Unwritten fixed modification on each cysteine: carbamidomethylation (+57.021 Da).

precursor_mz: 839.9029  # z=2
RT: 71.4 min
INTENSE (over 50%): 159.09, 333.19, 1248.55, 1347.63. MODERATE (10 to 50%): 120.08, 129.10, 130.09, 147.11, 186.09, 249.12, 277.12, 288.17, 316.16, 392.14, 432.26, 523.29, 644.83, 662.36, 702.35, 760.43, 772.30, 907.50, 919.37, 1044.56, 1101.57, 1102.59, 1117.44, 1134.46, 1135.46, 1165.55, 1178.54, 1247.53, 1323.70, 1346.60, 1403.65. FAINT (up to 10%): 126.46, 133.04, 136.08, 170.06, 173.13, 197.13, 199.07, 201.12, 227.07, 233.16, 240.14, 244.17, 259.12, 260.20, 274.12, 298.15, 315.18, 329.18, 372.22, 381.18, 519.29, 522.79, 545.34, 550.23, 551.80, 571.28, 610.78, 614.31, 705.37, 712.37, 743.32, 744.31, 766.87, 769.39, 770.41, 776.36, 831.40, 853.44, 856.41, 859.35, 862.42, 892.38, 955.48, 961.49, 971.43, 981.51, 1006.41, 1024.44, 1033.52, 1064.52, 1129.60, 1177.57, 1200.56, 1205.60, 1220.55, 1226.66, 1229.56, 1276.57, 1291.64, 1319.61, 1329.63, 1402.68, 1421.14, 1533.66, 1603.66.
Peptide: FEDWGHFSQLVWK (near certain)
Modified residues: none
Calculated mass: 1677.7940 Da
Precursor error: -1.6 ppm
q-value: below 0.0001
From protein: SCP domain-containing protein (SMACR_05998, A0A8S8ZAJ6)
Position in protein: 288-300
Residues whose order the peaks leave open: F1-E2
Peak identities: y1 +K 147.11, y2 +W 333.19, y3 +V 432.26, y4 +L 545.34, y6 +SQ 760.43, y7 +F 907.50, y8 +H 1044.56, y8++ 522.79, y9 +G 1101.57, y11 +DW 1402.68, b2 +FE 277.12, b3 +D 392.14, b6 +WGH 772.30, b7 +F 919.37, b8 +S 1006.41, b9 +Q 1134.46, b10 +L 1247.53, b11 +V 1346.60, y1-H2O 129.10, y1-NH3 130.09, y2-H2O 315.18, y2-NH3 316.16, b9-NH3 1117.44, a2 249.12, a6 744.31, p-NH3++ 831.40, SQL internal 329.18, imm F 120.08, imm W 159.09, b9 iso1 1135.46

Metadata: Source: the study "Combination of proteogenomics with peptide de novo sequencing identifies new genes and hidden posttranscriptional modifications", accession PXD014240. Taxon: Sordaria macrospora. Peptides were generated by digestion with trypsin.